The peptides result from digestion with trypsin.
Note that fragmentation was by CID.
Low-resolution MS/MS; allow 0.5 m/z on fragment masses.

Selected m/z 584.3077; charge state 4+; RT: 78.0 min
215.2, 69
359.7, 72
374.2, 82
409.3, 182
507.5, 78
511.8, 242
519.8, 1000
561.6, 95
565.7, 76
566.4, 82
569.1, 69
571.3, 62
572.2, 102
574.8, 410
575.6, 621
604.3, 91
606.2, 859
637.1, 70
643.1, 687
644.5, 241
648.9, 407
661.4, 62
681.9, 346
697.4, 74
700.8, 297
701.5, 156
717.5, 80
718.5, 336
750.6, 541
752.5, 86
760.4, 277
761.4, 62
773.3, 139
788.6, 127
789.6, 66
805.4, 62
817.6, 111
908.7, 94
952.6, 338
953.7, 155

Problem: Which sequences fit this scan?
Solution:
- QYVQSGDYHNILVVGADKLSK (99%)

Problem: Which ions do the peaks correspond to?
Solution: 519.8: y14+++, 606.2: y17+++ or b5, 750.6: b13-H2O++, 648.9: y18+++, 681.9: y19+++, 718.5: y7, 760.4: b7-H2O, 644.5: b11-H2O++ or y6-NH3, 409.3: y8++, 817.6: y8, 572.2: y11++, 908.7: y17++, 374.2: b3-NH3, 697.4: y13++, 359.7: y7++, 661.4: y6

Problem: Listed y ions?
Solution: y6, y7, y8, y11, y13, y14, y17, y18 and y19.

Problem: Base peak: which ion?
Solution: m/z 519.8: y14+++, the last 14 residues (YHNILVVGADKLSK), charge 3+.

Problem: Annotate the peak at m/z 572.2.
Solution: That's y11++ at m/z 572.2, in other words the last 11 residues (ILVVGADKLSK), charge 2+.